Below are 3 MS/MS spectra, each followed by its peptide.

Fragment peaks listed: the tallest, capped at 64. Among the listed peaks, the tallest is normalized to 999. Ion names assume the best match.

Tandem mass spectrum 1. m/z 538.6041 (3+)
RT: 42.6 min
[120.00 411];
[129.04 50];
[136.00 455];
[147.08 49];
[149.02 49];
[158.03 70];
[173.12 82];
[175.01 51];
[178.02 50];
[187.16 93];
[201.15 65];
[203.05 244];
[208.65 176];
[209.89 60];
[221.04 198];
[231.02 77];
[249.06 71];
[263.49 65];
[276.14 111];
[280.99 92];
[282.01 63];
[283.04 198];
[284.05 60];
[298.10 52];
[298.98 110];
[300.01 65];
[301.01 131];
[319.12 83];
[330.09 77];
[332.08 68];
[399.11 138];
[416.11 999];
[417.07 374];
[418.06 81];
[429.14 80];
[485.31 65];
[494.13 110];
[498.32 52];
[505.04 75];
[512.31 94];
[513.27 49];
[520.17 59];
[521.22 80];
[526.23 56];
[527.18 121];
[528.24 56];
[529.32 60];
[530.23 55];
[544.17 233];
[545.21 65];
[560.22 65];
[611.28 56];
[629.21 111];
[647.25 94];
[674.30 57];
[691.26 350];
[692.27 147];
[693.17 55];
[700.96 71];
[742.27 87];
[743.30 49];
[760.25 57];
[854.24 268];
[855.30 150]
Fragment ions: 120.00 is imm(F); 136.00 is imm(Y); 158.03 is y1-NH3; 175.01 is y1; 203.05 is a2; 208.65 is y4²⁺; 231.02 is b2; 301.01 is y3-H2O; 319.12 is y3; 332.08 is b3; 399.11 is y4-NH3; 416.11 is y4; 417.07 is y4 isotope; 526.23 is y5-H2O; 544.17 is y5; 545.21 is y5 isotope; 560.22 is b5; 629.21 is b6-H2O; 647.25 is b6; 691.26 is y6; 742.27 is b7-H2O or y13²⁺; 760.25 is b7; 854.24 is y7; 855.30 is y7 isotope
Shortlist:
1. MVTLDSIYFQPGSR (confident, 99%)
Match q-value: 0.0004

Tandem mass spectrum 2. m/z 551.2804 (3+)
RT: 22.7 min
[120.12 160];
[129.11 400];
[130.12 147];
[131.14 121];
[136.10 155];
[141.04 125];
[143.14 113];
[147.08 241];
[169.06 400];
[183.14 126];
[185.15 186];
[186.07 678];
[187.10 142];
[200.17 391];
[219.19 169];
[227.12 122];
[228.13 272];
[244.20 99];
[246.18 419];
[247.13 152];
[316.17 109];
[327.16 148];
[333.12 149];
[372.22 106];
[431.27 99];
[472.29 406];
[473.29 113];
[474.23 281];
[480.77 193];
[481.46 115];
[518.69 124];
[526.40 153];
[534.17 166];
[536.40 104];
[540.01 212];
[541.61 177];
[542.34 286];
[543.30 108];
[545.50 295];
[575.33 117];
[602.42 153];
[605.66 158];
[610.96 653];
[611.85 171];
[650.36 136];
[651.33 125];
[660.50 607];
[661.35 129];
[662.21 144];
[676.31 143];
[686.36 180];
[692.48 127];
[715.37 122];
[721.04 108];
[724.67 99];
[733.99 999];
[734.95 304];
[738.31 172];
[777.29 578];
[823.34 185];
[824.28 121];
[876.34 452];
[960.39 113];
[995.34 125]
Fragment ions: 120.12 is imm(F); 129.11 is y1-H2O; 147.08 is y1; 169.06 is b2-NH3; 186.07 is b2; 228.13 is y2-H2O; 246.18 is y2; 333.12 is b3; 472.29 is y4; 473.29 is y4 isotope; 480.77 is y8²⁺; 534.17 is b9²⁺; 610.96 is y10²⁺; 660.50 is y11²⁺; 686.36 is y6; 733.99 is y12²⁺
Shortlist:
1. GQFVMEHHTLPEVK (confident, 99%)
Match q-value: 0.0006

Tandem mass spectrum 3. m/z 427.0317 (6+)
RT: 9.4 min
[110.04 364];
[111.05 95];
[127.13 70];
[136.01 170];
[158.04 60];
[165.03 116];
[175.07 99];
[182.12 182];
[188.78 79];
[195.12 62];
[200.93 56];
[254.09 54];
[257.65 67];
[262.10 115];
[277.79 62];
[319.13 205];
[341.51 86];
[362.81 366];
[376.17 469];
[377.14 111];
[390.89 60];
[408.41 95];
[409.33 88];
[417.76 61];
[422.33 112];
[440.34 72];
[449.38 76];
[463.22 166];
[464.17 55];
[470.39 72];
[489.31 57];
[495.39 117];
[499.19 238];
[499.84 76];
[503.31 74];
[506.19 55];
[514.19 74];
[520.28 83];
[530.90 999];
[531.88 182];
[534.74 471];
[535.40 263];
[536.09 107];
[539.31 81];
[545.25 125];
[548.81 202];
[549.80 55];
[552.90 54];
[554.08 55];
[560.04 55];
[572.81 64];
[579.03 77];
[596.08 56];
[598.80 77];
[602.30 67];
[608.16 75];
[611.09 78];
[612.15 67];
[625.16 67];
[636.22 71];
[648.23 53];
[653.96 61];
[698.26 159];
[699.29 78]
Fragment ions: 110.04 is imm(H); 158.04 is y1-NH3; 175.07 is y1; 262.10 is y2; 319.13 is y3; 362.81 is y8²⁺; 376.17 is y4; 377.14 is y4 isotope; 463.22 is y5; 464.17 is y5 isotope; 530.90 is y16³⁺
Shortlist:
1. VSTHDQELGHLNNHHGGSSSSGGSR (probable, 90%)
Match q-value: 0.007

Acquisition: Sample organism: Homo sapiens. Sample conditions: extract: protein G immunoprecipitation of immune complexes. The proteins were cleaved with trypsin. Note that the instrument was Orbitrap Fusion Lumos. Fragment tolerance: 0.5 m/z.